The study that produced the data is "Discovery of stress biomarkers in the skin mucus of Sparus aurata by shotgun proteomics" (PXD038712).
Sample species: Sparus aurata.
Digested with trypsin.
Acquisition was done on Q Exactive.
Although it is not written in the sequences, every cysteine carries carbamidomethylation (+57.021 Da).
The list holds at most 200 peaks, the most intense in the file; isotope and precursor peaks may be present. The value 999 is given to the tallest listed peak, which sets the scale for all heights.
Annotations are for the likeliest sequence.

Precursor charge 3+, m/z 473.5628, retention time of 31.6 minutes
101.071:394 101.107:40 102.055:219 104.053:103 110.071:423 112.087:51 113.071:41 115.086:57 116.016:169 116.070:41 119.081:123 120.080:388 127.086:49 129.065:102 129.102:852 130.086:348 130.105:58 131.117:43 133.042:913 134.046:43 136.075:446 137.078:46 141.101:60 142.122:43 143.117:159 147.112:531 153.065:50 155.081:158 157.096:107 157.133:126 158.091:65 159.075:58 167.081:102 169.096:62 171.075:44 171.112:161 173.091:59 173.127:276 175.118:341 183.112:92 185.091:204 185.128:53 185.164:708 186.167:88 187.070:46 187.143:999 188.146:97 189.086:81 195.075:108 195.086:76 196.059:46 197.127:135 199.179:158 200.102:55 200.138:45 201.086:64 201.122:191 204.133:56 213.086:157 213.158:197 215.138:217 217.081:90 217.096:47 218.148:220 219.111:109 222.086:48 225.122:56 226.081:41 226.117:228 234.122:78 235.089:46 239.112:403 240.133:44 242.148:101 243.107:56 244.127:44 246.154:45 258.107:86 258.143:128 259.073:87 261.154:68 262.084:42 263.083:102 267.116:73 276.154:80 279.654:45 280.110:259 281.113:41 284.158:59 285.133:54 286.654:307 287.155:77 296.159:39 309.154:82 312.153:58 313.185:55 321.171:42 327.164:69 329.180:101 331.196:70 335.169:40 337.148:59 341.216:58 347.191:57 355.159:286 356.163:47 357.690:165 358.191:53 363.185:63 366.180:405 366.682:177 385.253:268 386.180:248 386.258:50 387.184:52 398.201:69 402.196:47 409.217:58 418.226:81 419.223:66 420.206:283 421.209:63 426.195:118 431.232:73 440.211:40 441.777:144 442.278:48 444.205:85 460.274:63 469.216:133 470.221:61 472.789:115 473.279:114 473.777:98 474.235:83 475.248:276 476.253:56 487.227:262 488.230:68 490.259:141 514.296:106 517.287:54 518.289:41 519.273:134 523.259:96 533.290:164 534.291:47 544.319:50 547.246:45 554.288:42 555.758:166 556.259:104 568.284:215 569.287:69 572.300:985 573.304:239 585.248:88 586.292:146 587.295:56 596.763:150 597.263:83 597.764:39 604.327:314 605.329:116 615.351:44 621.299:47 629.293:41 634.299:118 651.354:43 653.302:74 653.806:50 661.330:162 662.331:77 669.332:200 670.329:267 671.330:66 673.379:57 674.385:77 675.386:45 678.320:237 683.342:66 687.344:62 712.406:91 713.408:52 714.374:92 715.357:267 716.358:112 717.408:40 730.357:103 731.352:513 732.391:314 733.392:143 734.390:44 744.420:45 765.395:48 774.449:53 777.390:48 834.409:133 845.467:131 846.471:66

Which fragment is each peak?
imm(K) = 101.107, imm(E) = 102.055, imm(H) = 110.071, imm(F) = 120.080, y1-18 = 129.102, y1-17 = 130.086, y1-18 isotope = 130.105, imm(C(cam)) = 133.042, imm(C(cam)) isotope = 134.046, y1 = 147.112, y2-18 = 200.138, y2-17 = 201.122, y2 = 218.148, internal PGA = 226.117, b2 = 239.112, internal GAE = 258.107, y6^2 = 286.654, y6^2 isotope = 287.155, y3-18 = 329.180, b6-18^2 = 335.169, y3 = 347.191, internal PGAE = 355.159, internal PGAE isotope = 356.163, b3 = 386.180, b3 isotope = 387.184, y4 = 418.226, internal PGAEA = 426.195, b4-18 = 469.216, b4-18 isotope = 470.221, y5 = 475.248, y5 isotope = 476.253, b4 = 487.227, b4 isotope = 488.230, y6-18 = 554.288, b5-18 = 568.284, b5-18 isotope = 569.287, y6 = 572.300, y6 isotope = 573.304, b5 = 586.292, b5 isotope = 587.295, b6-18 = 669.332, b6 = 687.344

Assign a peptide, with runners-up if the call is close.
1. THFTVTCPGAEAK	99%

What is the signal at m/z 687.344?
The m/z 687.344 peak is b6, meaning the first 6 residues (THFTVT), charge 1+.

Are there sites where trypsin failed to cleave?
No, none.